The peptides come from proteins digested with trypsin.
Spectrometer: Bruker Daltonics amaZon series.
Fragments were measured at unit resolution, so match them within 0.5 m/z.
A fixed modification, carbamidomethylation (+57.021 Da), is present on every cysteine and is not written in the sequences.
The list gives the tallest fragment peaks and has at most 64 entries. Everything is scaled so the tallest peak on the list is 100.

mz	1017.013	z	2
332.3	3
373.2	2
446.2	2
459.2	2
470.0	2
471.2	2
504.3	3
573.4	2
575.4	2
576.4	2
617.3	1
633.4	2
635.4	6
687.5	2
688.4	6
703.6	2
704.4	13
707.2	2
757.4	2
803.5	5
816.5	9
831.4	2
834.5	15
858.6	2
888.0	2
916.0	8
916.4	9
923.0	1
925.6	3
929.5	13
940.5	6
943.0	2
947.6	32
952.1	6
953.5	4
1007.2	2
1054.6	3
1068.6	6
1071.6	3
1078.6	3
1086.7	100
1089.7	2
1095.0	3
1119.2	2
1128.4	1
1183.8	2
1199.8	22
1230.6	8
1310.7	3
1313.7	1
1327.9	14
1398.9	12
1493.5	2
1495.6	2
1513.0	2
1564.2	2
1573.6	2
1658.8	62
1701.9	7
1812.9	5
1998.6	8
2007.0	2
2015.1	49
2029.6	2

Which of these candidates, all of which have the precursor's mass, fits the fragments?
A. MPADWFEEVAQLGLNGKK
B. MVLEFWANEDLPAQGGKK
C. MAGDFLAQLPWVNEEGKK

It is C, MAGDFLAQLPWVNEEGKK. b and y ions matched in the spectrum: 3 for A, 3 for B and 14 for C.

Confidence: firm
Peak labels:
y3	332.3
y6	704.4
y7	803.5
y9	1086.7
y10	1199.8
y11	1327.9
y12	1398.9
y14	1658.8
y16(2+)	916.4
b6	635.4
b8	834.5
b9	947.6
b11	1230.6
b15	1701.9
y5-17	573.4
y6-17	687.5
y9-18	1068.6
y11-17	1310.7
y16-18	1812.9
b5-18	504.3
b7-18	688.4
b8-18	816.5
b9-18	929.5